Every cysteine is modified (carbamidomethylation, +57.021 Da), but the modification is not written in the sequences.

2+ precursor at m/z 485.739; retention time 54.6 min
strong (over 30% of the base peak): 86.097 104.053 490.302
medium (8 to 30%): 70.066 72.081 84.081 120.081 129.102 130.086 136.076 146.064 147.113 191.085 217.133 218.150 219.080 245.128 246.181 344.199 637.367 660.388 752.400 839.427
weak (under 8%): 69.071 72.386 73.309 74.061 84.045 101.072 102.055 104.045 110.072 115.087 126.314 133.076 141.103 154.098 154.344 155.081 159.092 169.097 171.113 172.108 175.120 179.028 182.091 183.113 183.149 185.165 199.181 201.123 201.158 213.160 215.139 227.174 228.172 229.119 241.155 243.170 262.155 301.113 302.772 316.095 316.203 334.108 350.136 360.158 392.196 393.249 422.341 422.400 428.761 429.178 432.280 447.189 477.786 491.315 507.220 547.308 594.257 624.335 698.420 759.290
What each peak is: 104.053: imm. M, 490.302: y4, 70.066: imm. P, 637.367: y5, 191.085: a2, 245.128: FP internal, 839.427: y7, 147.113: y1, 120.081: imm. F, 72.081: imm. V, 129.102: y1-18, 217.133: FP-28 internal, 219.080: b2, 344.199: PFV internal, 752.400: y6, 246.181: y2, 84.081: imm. K-17, 130.086: y1-17, 447.189: SDFP internal, 334.108: b3, 393.249: y3, 392.196: FPF internal, 350.136: SDF internal, 316.095: b3-18, 507.220: DFPF internal, 360.158: DFP internal, 228.172: y2-18
Leading candidate: MSDFPFVK
Match probability: 99%
Runners-up: none in contention
Modified residues: none; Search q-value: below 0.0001; Source protein: Vesicle-fusing ATPase 1 (comt, P46461); Species: Drosophila melanogaster; Order taken from the database: none

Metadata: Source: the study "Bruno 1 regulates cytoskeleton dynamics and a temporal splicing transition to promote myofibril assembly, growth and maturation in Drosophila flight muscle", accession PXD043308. The sample was obtained from Drosophila melanogaster. Experimental condition: material: flight muscle. Protein cleavage by trypsin. Instrument: Q Exactive HF (fragmentation by HCD).